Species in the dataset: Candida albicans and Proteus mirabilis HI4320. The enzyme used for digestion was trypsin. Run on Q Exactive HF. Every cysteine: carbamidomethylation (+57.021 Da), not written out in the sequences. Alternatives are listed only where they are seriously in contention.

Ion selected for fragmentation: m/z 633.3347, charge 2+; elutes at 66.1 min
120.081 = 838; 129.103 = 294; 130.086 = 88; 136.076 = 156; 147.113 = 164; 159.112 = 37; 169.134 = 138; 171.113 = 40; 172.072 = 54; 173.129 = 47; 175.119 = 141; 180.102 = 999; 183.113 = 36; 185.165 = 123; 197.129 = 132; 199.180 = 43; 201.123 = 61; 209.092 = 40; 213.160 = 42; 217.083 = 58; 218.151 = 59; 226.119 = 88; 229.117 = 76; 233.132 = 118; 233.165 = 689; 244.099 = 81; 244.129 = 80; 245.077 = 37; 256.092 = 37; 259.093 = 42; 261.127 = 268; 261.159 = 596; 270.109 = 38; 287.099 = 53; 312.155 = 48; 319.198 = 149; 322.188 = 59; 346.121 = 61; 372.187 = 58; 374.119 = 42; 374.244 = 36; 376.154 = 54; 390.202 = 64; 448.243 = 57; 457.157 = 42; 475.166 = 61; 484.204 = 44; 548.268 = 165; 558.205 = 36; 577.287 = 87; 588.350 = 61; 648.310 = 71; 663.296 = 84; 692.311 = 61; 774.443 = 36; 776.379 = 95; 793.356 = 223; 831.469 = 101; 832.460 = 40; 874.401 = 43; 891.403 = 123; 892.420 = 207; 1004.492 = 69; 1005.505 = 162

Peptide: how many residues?
Residues: 11.

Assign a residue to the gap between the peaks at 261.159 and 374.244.
The step is 113.085; leucine or isoleucine (L/I) has residue mass 113.084 and matches it.

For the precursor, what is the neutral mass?
Result 1264.655 Da; calc: (m/z − 1.00728) × 2.

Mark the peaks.
y1 +K (147.113); y2 +A (218.151); y3 +T (319.198); y4 +E (448.243); y5 +E (577.287); y6 +D (692.311); y7 +T (793.356); y8 +V (892.420); y9 +I (1005.505); b2 +FL (261.159); b3 +I (374.244); y1-H2O (129.103); y1-NH3 (130.086); y2-NH3 (201.123); y8-H2O (874.401); a2 (233.165); internal IV-CO (185.165); internal IV (213.160); internal TD (217.083); internal DE (245.077); internal EE (259.093); internal DEE (374.119); internal TDEE (475.166); imm F (120.081)

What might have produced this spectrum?
FLIVTDEETAK
Confidence in the match: very high
Competing matches: none
Another precursor seems to contribute: IM[Oxidation]IDLDGTENK, 2+, precursor 632.81. Ions: b2 (261.127); y3 (390.202); y5 (548.268); y6 (663.296); y7 (776.379); y8 (891.403); y9 (1004.492)